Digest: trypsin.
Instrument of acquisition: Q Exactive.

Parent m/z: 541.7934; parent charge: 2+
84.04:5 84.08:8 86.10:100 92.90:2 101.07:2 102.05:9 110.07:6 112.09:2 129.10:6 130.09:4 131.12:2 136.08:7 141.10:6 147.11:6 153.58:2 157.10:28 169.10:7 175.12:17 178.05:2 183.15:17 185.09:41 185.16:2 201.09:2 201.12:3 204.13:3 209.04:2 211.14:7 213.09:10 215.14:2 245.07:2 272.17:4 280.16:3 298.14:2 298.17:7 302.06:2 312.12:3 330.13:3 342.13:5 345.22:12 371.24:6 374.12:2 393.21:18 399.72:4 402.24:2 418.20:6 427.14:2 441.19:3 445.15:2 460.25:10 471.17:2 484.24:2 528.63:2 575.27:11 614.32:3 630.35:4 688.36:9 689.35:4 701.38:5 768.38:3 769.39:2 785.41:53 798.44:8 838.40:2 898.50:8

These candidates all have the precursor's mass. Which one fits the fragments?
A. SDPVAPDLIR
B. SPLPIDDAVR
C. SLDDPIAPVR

Choose B, SPLPIDDAVR. Number of matched b and y ions: 1 for A, 10 for B and 3 for C.

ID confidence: confident
Identified fragments: immonium L/I = 86.10, immonium R-17 = 112.09, a2 = 157.10, y1 = 175.12, int. PL-28 = 183.15, b2 = 185.09, int. PL = 211.14, b3-18 = 280.16, b3 = 298.17, y3 = 345.22, y7^2 = 393.21, int. PIDD = 441.19, y4 = 460.25, y5 = 575.27, y6 = 688.36, y7-17 = 768.38, y7 = 785.41, y8 = 898.50